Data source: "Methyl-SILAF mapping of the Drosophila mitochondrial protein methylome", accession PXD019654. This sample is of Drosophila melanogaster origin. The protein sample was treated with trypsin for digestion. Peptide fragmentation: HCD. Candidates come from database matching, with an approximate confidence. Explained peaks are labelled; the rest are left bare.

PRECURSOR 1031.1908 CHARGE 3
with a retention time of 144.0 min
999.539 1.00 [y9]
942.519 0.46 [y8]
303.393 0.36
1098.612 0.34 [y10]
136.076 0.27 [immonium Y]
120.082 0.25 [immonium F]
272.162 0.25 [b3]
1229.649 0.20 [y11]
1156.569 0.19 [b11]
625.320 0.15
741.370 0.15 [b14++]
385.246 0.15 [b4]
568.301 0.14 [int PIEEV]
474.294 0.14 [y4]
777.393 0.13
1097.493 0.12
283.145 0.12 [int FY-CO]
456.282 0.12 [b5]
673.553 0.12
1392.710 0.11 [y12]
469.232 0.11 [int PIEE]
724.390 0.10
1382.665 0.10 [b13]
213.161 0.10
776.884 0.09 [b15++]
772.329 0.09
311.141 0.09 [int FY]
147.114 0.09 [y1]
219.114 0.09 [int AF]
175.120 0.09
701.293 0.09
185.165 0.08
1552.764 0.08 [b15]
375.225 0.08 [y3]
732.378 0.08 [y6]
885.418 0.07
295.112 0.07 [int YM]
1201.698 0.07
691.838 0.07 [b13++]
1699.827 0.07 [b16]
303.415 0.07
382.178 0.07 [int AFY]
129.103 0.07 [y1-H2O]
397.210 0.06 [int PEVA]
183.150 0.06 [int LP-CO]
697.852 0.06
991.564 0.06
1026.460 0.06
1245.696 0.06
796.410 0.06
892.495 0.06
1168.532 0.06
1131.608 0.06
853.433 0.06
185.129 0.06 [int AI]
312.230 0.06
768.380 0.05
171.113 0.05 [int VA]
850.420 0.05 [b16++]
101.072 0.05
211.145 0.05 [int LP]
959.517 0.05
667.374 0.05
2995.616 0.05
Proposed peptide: SAILAGDYDHLPEVAFYMVGPIEEVVEK (almost certain, 99%)
Molecular formula: C142H215N31O44S | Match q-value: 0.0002